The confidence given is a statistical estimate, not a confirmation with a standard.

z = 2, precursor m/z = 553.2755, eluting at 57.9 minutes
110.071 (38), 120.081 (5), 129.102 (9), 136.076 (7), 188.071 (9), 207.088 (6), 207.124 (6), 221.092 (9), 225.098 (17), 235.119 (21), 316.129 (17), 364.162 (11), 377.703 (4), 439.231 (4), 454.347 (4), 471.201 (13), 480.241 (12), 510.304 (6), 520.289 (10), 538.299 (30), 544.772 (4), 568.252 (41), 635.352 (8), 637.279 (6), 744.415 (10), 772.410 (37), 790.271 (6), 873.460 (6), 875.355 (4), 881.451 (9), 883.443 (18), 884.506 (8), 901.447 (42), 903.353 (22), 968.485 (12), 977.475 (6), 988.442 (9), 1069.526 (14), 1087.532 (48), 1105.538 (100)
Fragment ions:
| m/z | ion |
|---|---|
| 471.201 | y3 +HEW |
| 568.252 | y4 +P |
| 881.451 | y7 +TLV |
| 968.485 | y8 +S |
| 225.098 | b2 +HS |
| 439.231 | b4 +TL |
| 538.299 | b5 +V |
| 635.352 | b6 +P |
| 772.410 | b7 +H |
| 901.447 | b8 +E |
| 316.129 | y2-H2O |
| 207.088 | b2-H2O |
| 520.289 | b5-H2O |
| 377.703 | b7-H2O++ |
| 883.443 | b8-H2O |
| 510.304 | a5 |
| 744.415 | a7 |
| 873.460 | a8 |
| 1105.538 | precursor |
| 207.124 | int PH-CO |
| 235.119 | int PH |
| 364.162 | int PHE |
| 110.071 | Imm-H |
Likeliest peptide: HSTLVPHEW
Chance of being right: 99%
Molecular formula: C51H72N14O14
Precursor error: +1.1 ppm
Matched intensity: 72%
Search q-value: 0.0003
Protein match: Cytokine receptor-like factor 3 (CRLF3, Q8IUI8)
Location: 269-277
Organism: Homo sapiens
Neutral mass: 1104.536 Da
Residues whose order the peaks leave open: T3-L4

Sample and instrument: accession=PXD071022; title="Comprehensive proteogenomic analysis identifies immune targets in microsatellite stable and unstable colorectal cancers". Sample source (organism): Homo sapiens. Sample conditions: material: primary tumor tissue (colon); clinical group: colorectal adenocarcinoma; extract: HLA class I peptides (W6/32 immunoprecipitation). Peptides analyzed as is, no protease digest. The instrument was Orbitrap Ascend.